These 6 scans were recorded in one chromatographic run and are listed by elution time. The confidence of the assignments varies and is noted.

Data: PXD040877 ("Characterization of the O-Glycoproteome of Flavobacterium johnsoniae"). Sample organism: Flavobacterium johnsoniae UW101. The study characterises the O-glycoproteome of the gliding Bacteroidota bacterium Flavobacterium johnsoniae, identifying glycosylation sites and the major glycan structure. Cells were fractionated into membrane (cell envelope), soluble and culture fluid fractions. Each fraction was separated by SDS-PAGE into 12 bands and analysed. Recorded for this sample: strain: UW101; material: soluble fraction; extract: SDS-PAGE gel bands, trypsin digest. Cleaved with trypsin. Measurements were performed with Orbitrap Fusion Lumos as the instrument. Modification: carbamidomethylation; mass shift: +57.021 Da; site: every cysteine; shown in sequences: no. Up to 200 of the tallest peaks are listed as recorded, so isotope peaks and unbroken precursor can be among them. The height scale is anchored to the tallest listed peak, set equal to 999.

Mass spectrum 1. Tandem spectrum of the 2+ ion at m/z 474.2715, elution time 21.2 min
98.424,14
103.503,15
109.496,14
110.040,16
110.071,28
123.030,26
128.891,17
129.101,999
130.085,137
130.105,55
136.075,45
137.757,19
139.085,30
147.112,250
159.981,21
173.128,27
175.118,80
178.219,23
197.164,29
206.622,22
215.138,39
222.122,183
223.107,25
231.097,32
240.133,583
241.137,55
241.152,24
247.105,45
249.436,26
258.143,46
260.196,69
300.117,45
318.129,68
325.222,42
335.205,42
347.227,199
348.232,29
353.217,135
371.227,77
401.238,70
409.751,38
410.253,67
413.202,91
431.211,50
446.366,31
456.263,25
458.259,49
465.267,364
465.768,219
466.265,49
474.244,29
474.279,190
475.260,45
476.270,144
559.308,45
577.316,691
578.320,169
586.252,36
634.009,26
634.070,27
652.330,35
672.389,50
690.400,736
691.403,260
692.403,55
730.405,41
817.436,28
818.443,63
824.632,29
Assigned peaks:
m/z 147.112: y1
m/z 260.196: y2
m/z 347.227: y3
m/z 476.270: y4
m/z 577.316: y5
m/z 690.400: y6
m/z 409.751: y7++
m/z 258.143: b2
m/z 371.227: b3
m/z 129.101: y1-H2O
m/z 130.085: y1-NH3
m/z 458.259: y4-H2O
m/z 559.308: y5-H2O
m/z 672.389: y6-H2O
m/z 401.238: y7-NH3++
m/z 240.133: b2-H2O
m/z 353.217: b3-H2O
m/z 465.267: p-H2O++
m/z 215.138: internal IT
m/z 231.097: internal TE
m/z 300.117: internal TES-H2O
m/z 318.129: internal TES
m/z 431.211: internal ITES
m/z 130.105: y1-H2O 13C
m/z 241.137: b2-H2O 13C
m/z 348.232: y3 13C
m/z 465.768: p-H2O++ 13C
m/z 578.320: y5 13C
m/z 691.403: y6 13C
m/z 692.403: y6 13C2
Suggested sequence: EKITESLK (confident, 99%)
Mass error: -5.3 ppm | Bond coverage: 7 of 7

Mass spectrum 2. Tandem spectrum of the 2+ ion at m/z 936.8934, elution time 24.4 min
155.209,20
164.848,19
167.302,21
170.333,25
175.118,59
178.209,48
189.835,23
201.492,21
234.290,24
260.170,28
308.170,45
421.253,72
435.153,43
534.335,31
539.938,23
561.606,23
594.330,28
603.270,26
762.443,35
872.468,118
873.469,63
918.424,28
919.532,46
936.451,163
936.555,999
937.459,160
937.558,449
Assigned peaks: none
Suggested sequence: none found

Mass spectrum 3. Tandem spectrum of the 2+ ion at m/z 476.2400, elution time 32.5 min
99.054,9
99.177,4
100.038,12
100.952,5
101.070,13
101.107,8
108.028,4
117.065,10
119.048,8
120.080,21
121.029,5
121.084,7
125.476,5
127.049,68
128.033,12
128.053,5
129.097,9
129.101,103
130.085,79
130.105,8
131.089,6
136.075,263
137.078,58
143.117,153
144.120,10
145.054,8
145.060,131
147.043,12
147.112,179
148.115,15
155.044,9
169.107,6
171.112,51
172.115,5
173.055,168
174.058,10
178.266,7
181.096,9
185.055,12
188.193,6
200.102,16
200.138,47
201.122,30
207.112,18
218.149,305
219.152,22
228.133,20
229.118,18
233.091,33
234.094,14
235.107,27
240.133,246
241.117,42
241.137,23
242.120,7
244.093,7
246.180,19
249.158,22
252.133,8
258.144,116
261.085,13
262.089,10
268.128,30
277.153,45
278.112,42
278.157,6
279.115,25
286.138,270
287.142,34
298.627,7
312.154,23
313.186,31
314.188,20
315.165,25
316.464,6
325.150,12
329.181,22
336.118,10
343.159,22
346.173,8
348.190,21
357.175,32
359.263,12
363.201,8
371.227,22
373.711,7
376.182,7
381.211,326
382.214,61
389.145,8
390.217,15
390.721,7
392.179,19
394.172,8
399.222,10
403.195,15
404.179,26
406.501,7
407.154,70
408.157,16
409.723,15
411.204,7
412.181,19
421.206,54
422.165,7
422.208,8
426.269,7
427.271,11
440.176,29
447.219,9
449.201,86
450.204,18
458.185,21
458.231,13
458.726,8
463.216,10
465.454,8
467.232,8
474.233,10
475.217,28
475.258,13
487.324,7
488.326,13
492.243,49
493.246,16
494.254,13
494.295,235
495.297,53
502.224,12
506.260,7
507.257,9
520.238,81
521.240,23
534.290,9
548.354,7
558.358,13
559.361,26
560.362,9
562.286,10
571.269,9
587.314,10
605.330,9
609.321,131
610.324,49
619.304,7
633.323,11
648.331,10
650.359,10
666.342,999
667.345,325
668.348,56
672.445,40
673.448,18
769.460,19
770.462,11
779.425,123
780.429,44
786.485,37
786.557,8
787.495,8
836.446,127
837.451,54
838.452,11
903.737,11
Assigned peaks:
m/z 147.112: y1
m/z 218.149: y2
m/z 609.321: y5
m/z 228.133: b2
m/z 343.159: b3
m/z 619.304: b5
m/z 129.101: y1-H2O
m/z 130.085: y1-NH3
m/z 201.122: y2-NH3
m/z 325.150: b3-H2O
m/z 200.138: a2
m/z 315.165: a3
m/z 467.232: p-H2O++
m/z 392.179: internal DLY
m/z 463.216: internal LYDA
m/z 101.107: immonium K
m/z 136.075: immonium Y
m/z 130.105: y1-H2O 13C
m/z 131.089: y1-NH3 13C
m/z 137.078: immonium Y 13C
m/z 148.115: y1 13C
m/z 219.152: y2 13C
m/z 610.324: y5 13C
Suggested sequence: INDLYDAK (possible, 40%)

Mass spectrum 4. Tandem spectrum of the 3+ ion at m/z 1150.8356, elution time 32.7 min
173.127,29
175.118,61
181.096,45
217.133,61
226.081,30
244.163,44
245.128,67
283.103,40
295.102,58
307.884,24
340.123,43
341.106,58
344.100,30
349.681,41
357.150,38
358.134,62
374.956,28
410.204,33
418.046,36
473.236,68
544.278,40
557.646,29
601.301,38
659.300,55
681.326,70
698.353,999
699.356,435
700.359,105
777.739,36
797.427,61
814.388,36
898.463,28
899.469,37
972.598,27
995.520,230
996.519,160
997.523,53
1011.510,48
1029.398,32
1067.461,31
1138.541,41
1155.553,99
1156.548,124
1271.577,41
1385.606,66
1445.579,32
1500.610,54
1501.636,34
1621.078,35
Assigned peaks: none
Suggested sequence: unknown

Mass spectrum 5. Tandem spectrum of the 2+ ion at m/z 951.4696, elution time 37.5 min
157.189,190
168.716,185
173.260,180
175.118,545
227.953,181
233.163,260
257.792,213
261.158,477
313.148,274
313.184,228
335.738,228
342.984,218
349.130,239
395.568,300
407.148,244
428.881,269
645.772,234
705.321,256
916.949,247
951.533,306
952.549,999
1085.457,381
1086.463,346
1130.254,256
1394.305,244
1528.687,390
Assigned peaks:
m/z 175.118: y1
m/z 1085.457: y9
m/z 1528.687: y13
m/z 261.158: b2
m/z 705.321: y12-H2O++
m/z 233.163: a2
m/z 1086.463: y9 13C
Suggested sequence: FLITQTIACYQTASER (possible, 60%)

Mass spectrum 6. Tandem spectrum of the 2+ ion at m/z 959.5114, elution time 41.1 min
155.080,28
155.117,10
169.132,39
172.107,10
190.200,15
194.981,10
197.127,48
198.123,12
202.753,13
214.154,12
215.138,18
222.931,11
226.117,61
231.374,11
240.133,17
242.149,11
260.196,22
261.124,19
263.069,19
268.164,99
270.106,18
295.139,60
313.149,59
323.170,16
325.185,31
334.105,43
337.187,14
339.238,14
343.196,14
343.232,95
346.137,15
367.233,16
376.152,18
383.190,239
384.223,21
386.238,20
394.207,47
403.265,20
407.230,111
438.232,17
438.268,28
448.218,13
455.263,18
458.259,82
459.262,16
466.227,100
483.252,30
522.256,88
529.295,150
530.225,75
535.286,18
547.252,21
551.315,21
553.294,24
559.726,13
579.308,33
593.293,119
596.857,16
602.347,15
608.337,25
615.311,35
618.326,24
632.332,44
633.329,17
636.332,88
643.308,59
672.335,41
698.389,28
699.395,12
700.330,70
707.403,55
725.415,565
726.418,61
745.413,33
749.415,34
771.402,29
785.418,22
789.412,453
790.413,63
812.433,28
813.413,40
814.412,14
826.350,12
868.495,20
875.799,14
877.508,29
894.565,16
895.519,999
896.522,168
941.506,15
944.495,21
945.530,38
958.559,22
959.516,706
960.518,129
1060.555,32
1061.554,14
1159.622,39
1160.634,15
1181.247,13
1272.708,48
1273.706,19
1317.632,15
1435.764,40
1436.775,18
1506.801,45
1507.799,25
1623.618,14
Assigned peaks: none
Suggested sequence: none found